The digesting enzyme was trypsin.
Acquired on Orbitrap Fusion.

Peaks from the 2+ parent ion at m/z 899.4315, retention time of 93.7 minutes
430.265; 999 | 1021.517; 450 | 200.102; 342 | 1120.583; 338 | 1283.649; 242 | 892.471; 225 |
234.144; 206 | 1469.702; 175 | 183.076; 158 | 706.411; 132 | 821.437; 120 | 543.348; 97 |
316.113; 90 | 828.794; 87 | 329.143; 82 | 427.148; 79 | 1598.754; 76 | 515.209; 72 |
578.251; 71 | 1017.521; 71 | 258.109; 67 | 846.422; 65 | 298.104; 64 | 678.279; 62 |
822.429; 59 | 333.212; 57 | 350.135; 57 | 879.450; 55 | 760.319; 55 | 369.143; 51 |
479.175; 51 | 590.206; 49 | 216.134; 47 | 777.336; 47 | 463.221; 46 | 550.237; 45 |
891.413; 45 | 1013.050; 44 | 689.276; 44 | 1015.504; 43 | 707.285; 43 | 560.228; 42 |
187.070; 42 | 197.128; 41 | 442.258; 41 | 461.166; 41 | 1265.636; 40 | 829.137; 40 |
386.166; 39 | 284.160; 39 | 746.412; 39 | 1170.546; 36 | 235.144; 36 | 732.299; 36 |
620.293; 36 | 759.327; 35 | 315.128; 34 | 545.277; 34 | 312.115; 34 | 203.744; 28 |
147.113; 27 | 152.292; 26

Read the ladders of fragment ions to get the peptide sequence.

The 2+ precursor ion, m/z 899.4315, has neutral mass 1796.848 Da.

y ladder from the C-terminus, baseline water + proton = 19.018:
y1 147.113: +128.095 = K
y2 234.144: +87.031 = S
y3 333.212: +99.068 = V
y4 430.265: +97.053 = P
y5 543.348: +113.083 = L/I
y6 706.411: +163.063 = Y
y7 821.437: +115.026 = D
y8 892.471: +71.034 = A
y9 1021.517: +129.046 = E
y10 1120.583: +99.066 = V
y11 1283.649: +163.066 = Y
y13 1469.702: +186.053 = a gap that could be A + D, or E + G
y14 1598.754: +129.052 = E
From the last y ion up to MH+: 199.10 = a gap that could be A + Q

From the N-terminus, the b series, with one proton (1.007) as its origin:
b2 200.102: +199.095 = a gap that could be A + Q
b3 329.143: +129.041 = E
b4 386.166: +57.023 = G
b5 515.209: +129.043 = E
b6 678.279: +163.070 = Y
b7 777.336: +99.057 = V

From these steps alone: (199.095 Da)EGEYVEADYLPVSK. L is written for L/I.

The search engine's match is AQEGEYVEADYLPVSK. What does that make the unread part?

The gap of 199.095 is AQ, calculated 199.096.
Calculated mass 1796.847 Da; observed 1796.848 Da.

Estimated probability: 99%
Matched peaks: y1 at 147.113, b2-NH3 at 183.076, int(EG) at 187.070, int(PV) at 197.128, b2 at 200.102, y2-H2O at 216.134, y2 at 234.144, int(QE) at 258.109, int(PVS) at 284.160, int(EGE-H2O) at 298.104, b3-NH3 at 312.115, int(QEG) at 315.128, int(EGE) at 316.113, b3 at 329.143, y3 at 333.212, int(GEY) at 350.135, b4-NH3 at 369.143, b4 at 386.166, y4 at 430.265, int(EGEY) at 479.175, b5 at 515.209, y5 at 543.348, b6 at 678.279, y6 at 706.411, b7-H2O at 759.327, b7-NH3 at 760.319, b7 at 777.336, y7 at 821.437, y8 at 892.471, y9 at 1021.517, y10 at 1120.583, y11-H2O at 1265.636, y11 at 1283.649, y13 at 1469.702, y14 at 1598.754